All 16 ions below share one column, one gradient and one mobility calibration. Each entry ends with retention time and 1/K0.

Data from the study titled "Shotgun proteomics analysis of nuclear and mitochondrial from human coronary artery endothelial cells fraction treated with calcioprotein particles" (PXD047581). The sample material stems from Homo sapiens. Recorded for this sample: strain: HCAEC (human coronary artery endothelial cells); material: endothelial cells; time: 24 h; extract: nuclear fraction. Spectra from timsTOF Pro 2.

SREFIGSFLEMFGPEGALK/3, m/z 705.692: 50.2 min, 1/K0 0.866
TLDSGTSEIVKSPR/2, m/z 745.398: 14.2 min, 1/K0 1.073
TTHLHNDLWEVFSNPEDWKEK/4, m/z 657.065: 37.1 min, 1/K0 0.918
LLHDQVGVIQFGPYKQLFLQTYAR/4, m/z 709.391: 44.3 min, 1/K0 0.982
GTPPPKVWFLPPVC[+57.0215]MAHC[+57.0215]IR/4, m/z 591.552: 40.0 min, 1/K0 0.919
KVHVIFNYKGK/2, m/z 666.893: 9.7 min, 1/K0 0.969
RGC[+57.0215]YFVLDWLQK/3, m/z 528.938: 42.6 min, 1/K0 0.807
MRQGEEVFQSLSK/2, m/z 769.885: 18.6 min, 1/K0 1.049
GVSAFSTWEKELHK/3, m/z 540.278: 25.2 min, 1/K0 0.827
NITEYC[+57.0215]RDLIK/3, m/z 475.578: 20.9 min, 1/K0 0.773
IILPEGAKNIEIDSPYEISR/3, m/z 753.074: 37.4 min, 1/K0 0.967
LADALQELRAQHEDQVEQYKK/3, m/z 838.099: 20.9 min, 1/K0 1.016
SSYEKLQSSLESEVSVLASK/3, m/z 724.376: 39.6 min, 1/K0 0.994
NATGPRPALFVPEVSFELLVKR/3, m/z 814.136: 46.3 min, 1/K0 1.095
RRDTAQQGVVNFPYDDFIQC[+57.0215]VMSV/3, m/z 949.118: 51.2 min, 1/K0 1.000
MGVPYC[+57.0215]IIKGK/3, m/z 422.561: 23.0 min, 1/K0 0.764